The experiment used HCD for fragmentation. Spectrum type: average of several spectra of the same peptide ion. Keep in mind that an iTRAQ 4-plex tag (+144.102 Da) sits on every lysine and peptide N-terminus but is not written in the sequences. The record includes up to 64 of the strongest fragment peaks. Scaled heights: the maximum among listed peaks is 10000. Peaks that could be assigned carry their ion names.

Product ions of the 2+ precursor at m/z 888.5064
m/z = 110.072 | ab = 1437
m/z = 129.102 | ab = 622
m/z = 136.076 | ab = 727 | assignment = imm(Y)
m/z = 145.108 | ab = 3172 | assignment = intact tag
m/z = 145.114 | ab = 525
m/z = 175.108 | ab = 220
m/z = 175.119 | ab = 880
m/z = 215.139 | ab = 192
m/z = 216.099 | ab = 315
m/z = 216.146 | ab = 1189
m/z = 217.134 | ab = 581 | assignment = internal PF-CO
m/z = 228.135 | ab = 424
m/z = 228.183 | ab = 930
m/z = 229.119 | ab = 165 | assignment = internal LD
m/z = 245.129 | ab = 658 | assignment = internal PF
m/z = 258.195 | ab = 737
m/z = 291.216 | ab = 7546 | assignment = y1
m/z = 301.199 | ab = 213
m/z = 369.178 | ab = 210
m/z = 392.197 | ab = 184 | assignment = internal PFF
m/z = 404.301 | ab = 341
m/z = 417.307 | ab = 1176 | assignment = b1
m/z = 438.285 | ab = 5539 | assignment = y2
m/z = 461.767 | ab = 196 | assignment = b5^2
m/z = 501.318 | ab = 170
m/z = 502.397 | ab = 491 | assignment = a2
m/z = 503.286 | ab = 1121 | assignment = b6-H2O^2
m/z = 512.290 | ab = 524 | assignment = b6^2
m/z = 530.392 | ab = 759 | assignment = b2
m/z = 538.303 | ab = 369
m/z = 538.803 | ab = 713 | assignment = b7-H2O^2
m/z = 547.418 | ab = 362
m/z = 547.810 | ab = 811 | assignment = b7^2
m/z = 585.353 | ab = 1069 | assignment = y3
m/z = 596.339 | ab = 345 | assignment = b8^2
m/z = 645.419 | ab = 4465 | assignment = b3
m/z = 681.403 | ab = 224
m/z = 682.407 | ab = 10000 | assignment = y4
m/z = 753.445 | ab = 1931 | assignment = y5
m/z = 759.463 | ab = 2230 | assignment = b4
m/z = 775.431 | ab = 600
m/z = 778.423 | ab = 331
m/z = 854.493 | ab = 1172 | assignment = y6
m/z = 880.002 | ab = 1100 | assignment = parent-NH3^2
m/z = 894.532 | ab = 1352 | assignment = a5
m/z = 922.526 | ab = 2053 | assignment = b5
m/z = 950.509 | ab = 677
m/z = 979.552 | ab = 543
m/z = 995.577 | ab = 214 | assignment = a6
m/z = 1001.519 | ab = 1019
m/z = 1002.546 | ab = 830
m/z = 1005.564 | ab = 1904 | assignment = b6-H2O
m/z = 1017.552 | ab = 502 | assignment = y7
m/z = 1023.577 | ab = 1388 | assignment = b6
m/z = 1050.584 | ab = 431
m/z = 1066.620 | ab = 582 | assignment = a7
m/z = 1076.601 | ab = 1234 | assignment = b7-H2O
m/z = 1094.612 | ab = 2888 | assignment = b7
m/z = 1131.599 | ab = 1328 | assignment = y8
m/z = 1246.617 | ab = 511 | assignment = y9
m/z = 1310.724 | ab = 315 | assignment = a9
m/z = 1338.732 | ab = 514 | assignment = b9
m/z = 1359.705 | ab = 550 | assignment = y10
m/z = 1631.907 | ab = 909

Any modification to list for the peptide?
Negative.

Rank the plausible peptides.
KLDNYTAPFFK [near certain]

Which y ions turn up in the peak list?
y1, y2, y3, y4, y5, y6, y7, y8, y9 and y10.

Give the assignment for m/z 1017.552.
The signal at m/z 1017.552 corresponds to y7, namely the last 7 residues (YTAPFFK), charge 1+.